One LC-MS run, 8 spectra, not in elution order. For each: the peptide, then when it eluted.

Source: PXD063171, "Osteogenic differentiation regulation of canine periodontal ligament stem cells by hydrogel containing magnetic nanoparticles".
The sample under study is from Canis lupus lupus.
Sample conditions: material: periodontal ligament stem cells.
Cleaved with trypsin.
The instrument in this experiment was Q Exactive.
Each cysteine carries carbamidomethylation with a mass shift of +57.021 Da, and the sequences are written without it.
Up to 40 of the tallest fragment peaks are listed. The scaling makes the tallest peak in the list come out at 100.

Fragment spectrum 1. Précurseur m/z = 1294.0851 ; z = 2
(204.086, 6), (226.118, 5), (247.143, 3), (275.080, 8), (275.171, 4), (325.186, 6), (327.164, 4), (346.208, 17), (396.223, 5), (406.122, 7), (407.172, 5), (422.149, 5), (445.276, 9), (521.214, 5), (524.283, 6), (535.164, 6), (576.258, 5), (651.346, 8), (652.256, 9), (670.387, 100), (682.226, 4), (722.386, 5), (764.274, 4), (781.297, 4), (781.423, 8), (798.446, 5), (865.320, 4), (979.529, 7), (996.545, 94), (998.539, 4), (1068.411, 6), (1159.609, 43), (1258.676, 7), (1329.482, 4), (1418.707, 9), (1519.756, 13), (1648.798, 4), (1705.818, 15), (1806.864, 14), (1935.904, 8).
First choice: VFCNMETGETCVYPTQPQVAQK [99%]
Peak identities:
275.171: y2
346.208: y3
445.276: y4
670.387: y6
798.446: y7
996.545: y9
1159.609: y10
1258.676: y11
1418.707: y12
1519.756: y13
1648.798: y14
1705.818: y15
1806.864: y16
1935.904: y17
247.143: b2
407.172: b3
521.214: b4
652.256: b5
781.297: b6
1068.411: b9
1329.482: b11
781.423: y7-NH3
764.274: b6-NH3
865.320: b7-NH3
226.118: internal QP
275.080: internal CN
325.186: internal PQV
327.164: internal PTQ
396.223: internal PQVA
406.122: internal CNM
422.149: internal FCN
524.283: internal PQVAQ
535.164: internal CNME
651.346: internal PTQPQV
Retention time: 20.0 min

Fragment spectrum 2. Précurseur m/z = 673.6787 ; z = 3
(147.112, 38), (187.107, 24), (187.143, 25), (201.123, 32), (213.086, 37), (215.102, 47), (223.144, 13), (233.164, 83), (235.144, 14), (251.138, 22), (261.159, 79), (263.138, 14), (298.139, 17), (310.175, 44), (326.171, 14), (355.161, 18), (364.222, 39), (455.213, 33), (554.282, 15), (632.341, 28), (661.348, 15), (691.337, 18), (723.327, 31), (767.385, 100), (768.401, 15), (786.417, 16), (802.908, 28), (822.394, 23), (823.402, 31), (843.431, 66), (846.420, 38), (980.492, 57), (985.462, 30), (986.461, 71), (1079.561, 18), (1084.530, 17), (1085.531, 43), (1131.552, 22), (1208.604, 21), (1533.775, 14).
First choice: VDISAPDIEVHGPEWNLK [99%]
Peak identities:
147.112: y1
786.417: y6
843.431: y7
980.492: y8
1079.561: y9
1208.604: y10
661.348: y11++
1533.775: y13
767.385: y13++
802.908: y14++
846.420: y15++
215.102: b2
823.402: b15++
768.401: y6-H2O
310.175: b3-H2O
187.107: a2
201.123: internal IS
213.086: internal PD
326.171: internal PDI
455.213: internal PDIE
554.282: internal PDIEV
691.337: internal PDIEVH
Probably mixed in: FLVYVANFDEK (2+, m/z 672.85): b2 261.159, y6 723.327, y7 822.394, y8 985.462, y9 1084.530
Retention time: 36.7 min

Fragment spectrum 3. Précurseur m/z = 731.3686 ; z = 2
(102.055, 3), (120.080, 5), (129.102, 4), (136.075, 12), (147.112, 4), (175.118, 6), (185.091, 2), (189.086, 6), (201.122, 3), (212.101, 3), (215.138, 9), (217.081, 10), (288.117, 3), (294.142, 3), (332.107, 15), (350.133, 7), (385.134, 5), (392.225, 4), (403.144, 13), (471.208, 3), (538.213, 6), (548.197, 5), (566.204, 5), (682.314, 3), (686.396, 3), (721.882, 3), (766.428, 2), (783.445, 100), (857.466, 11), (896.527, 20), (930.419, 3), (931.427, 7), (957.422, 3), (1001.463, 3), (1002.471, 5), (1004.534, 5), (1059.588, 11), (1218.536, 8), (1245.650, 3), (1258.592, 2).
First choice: SEDAYLPAANALAR [99%]
Peak identities:
175.118: y1
686.396: y7
783.445: y8
392.225: y8++
896.527: y9
1059.588: y10
1245.650: y12
217.081: b2
332.107: b3
403.144: b4
566.204: b5
385.134: b4-H2O
548.197: b5-H2O
189.086: a2
538.213: a5
350.133: internal DAY
102.055: imm(E)
136.075: imm(Y)
Retention time: 21.4 min

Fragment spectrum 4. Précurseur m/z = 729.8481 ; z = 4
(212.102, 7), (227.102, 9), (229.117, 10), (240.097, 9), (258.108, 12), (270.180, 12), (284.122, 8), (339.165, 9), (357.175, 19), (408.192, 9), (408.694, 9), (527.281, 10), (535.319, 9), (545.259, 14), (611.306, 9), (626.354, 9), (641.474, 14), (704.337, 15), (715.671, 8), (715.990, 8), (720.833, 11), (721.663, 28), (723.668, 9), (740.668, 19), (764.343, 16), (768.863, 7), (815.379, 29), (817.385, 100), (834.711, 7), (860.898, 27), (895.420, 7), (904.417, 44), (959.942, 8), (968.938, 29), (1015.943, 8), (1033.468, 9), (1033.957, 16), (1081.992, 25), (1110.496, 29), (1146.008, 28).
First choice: AVVEQVAGPEESSPEGERPHQAEAQER [99%]
Peak identities:
611.306: y10++
704.337: y12++
768.863: y13++
817.385: y14++
545.259: y14+++
860.898: y15++
904.417: y16++
968.938: y17++
1033.468: y18++
1081.992: y19++
721.663: y19+++
1110.496: y20++
740.668: y20+++
1146.008: y21++
764.343: y21+++
270.180: b3
527.281: b5
626.354: b6
895.420: y16-H2O++
959.942: y17-H2O++
227.102: internal PE
229.117: internal VE
240.097: internal EQ-H2O
258.108: internal EQ
284.122: internal GPE
339.165: internal VEQ-H2O
357.175: internal VEQ
Retention time: 10.9 min

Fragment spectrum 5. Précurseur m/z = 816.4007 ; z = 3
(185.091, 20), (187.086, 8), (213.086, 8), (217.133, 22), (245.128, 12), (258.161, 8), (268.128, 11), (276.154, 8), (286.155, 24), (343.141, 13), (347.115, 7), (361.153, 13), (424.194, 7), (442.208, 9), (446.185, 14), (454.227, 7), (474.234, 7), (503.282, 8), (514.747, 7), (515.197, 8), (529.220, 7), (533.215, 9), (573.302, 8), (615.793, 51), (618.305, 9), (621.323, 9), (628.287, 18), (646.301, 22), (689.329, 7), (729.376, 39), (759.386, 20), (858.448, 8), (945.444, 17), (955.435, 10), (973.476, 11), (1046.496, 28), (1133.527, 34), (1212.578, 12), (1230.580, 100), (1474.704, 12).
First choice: VWCSIIVDPFPSTESPENIEK [99%]
Peak identities:
276.154: y2
503.282: y4
729.376: y6
945.444: y8
1046.496: y9
1133.527: y10
1230.580: y11
615.793: y11++
689.329: y12++
1474.704: y13
286.155: b2
446.185: b3
533.215: b4
646.301: b5
759.386: b6
858.448: b7
973.476: b8
514.747: y9-H2O++
1212.578: y11-H2O
628.287: b5-H2O
258.161: a2
618.305: a5
185.091: internal PS
213.086: internal DP
217.133: internal PF-CO
245.128: internal PF
343.141: internal CSI-H2O
347.115: internal WC
361.153: internal CSI
454.227: internal PENI
474.234: internal CSII
Retention time: 58.7 min

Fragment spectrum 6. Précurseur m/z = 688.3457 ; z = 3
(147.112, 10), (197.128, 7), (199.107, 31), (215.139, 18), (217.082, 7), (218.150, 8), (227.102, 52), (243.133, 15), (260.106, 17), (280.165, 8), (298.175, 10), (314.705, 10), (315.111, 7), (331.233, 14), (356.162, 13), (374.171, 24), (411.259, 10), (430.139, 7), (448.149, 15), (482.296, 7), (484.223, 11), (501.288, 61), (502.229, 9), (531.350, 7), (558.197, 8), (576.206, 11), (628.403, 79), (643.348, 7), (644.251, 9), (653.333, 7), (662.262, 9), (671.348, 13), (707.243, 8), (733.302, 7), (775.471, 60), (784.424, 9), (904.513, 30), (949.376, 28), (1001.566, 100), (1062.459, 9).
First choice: ELMQCATDLPEFPTVLAK [99%]
Peak identities:
147.112: y1
218.150: y2
331.233: y3
531.350: y5
628.403: y6
314.705: y6++
775.471: y7
904.513: y8
1001.566: y9
501.288: y9++
243.133: b2
374.171: b3
502.229: b4
662.262: b5
733.302: b6
949.376: b8
1062.459: b9
356.162: b3-H2O
484.223: b4-H2O
644.251: b5-H2O
215.139: a2
199.107: internal PT
217.082: internal TD
227.102: internal PE
260.106: internal MQ
280.165: internal PTV-H2O
298.175: internal PTV
411.259: internal PTVL
448.149: internal CATD
482.296: internal PTVLA
Retention time: 56.9 min

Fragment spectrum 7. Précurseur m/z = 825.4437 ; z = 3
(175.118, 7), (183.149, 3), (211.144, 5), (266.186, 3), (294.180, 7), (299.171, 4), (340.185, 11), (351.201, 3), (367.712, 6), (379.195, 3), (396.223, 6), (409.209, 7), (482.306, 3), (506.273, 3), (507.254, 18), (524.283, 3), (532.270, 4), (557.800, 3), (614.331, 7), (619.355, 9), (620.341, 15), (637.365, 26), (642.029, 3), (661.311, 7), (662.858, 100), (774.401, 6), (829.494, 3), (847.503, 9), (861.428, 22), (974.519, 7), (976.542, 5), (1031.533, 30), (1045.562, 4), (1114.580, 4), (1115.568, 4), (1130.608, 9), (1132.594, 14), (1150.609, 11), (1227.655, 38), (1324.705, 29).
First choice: QPIGQIPLESSPPVGLSIEEVER [99%]
Peak identities:
175.118: y1
532.270: y4
661.311: y5
774.401: y6
861.428: y7
974.519: y8
1031.533: y9
1130.608: y10
1227.655: y11
614.331: y11++
1324.705: y12
662.858: y12++
396.223: b4
524.283: b5
637.365: b6
847.503: b8
976.542: b9
1150.609: b11
379.195: b4-NH3
506.273: b5-H2O
507.254: b5-NH3
619.355: b6-H2O
620.341: b6-NH3
829.494: b8-H2O
1045.562: b10-H2O
1132.594: b11-H2O
183.149: internal PI-CO
211.144: internal PI
294.180: internal PPV
299.171: internal IGQ
340.185: internal PLE
351.201: internal PPVG
Retention time: 55.4 min

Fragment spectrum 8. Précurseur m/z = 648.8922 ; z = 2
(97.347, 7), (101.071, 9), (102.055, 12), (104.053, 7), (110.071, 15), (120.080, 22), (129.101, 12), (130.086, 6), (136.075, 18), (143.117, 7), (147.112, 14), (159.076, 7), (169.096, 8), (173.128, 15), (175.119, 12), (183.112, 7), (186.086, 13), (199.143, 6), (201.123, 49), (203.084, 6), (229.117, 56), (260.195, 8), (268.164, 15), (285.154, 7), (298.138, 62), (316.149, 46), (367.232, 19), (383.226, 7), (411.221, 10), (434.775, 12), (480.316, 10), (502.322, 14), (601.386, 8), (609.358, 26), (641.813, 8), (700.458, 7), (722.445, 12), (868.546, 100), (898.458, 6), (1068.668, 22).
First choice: VESIPAVVIEIK [99%]
Peak identities:
147.112: y1
260.195: y2
502.322: y4
601.386: y5
700.458: y6
868.546: y8
434.775: y8++
1068.668: y10
229.117: b2
316.149: b3
129.101: y1-H2O
130.086: y1-NH3
298.138: b3-H2O
411.221: b4-H2O
201.123: a2
169.096: internal PA
199.143: internal VV
268.164: internal PAV
367.232: internal PAVV
480.316: internal PAVVI
609.358: internal PAVVIE
102.055: imm(E)
Retention time: 37.7 min